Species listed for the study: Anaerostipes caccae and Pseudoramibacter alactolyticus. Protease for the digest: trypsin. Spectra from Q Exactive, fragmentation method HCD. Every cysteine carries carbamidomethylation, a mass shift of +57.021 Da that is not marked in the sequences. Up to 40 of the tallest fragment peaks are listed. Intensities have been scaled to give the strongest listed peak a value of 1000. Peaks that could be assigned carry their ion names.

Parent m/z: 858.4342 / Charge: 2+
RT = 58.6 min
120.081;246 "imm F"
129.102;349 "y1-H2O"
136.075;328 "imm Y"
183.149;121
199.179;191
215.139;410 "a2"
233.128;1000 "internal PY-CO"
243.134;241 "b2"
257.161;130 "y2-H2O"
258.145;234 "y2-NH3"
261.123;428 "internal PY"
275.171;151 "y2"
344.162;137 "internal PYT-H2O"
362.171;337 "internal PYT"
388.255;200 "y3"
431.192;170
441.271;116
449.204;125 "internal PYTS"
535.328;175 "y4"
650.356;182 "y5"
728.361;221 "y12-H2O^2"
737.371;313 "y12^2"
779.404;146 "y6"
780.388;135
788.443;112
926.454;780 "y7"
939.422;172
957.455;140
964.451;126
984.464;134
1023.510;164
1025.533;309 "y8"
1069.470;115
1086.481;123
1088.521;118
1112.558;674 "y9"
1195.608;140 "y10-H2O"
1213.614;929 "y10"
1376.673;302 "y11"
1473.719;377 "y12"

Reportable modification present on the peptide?
The answer is no.

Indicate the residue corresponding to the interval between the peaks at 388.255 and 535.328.
The gap comes to 147.073. The residue that fits is phenylalanine (F), residue mass 147.068.

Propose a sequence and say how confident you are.
IEPYTSVFEDFIQK
Estimated probability: 99%
Alternative assignments: nothing close